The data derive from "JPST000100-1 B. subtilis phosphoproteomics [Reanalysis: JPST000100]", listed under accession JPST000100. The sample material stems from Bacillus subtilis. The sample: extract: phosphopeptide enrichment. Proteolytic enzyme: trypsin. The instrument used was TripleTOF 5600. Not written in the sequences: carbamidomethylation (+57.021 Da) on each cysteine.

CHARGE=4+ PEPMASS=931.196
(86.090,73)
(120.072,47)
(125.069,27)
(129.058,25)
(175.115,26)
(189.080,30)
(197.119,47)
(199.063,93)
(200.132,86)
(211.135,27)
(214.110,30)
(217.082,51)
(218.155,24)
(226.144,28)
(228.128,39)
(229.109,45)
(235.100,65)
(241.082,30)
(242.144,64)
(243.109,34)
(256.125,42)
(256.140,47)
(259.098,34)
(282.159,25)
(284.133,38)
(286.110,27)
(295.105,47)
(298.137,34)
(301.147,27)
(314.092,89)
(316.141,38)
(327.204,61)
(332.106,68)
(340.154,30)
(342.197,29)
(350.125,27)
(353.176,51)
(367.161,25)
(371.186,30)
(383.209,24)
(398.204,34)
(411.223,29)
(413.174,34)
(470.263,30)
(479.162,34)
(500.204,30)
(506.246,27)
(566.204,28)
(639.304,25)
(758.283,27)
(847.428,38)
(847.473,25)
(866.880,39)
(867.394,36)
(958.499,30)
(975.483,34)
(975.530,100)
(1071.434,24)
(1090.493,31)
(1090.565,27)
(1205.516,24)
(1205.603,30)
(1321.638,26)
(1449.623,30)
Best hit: DTDFSSVELQIANGSVNIVPWEDDDIRAECQAK
Conf.: about even, 60%
Peak annotations: 217.082 = b2; 332.106 = b3; 506.246 = y4; 566.204 = b5; 866.880 = y14^2; 1449.623 = y12